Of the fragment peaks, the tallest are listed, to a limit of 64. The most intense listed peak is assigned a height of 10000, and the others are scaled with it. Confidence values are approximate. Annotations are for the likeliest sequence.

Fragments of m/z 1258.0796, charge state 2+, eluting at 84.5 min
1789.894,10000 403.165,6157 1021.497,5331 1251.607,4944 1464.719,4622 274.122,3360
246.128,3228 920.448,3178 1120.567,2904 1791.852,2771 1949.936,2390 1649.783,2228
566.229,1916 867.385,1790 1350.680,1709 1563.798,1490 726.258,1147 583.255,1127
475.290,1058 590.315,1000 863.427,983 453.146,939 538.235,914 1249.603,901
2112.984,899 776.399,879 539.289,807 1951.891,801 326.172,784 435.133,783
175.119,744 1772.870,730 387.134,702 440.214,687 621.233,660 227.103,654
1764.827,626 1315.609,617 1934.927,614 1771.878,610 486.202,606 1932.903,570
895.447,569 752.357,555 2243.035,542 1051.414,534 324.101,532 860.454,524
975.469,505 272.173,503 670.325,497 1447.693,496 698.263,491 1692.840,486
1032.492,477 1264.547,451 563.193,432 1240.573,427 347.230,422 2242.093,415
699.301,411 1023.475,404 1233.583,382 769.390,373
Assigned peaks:
y3: 347.230
y4: 475.290
y5: 590.315
y6: 776.399
y7: 863.427
y8: 920.448
y9: 1021.497
y10: 1120.567
y11: 1251.607
y12: 1350.680
y13: 1464.719
y14: 1563.798
y15: 1692.840
y16: 1789.894
y16++: 895.447
y17: 1949.936
y17++: 975.469
y18: 2112.984
b2: 274.122
b3: 403.165
b4: 566.229
b5: 726.258
b8: 1051.414
b10: 1264.547
y11-H2O: 1233.583
y13-NH3: 1447.693
y16-H2O: 1771.878
y16-NH3: 1772.870
y17-NH3: 1932.903
a2: 246.128
a4: 538.235
a5: 698.263
int(PE): 227.103
int(YC[Carbamidomethyl]): 324.101
int(PEV): 326.172
int(C[Carbamidomethyl]PE): 387.134
int(EYC[Carbamidomethyl]-H2O): 435.133
int(PEVN): 440.214
int(EYC[Carbamidomethyl]): 453.146
int(C[Carbamidomethyl]PEV): 486.202
int(PEVNVM): 670.325
Best candidate: C[Propionamide]VEYC[Carbamidomethyl]PEVNVMVTGSWDQTVK
Certainty: 75%
Competing matches: something else (25%)

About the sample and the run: Source organism: Homo sapiens. The digest was prepared with trypsin. Fragmentation was carried out by HCD, with Q Exactive HF as the instrument.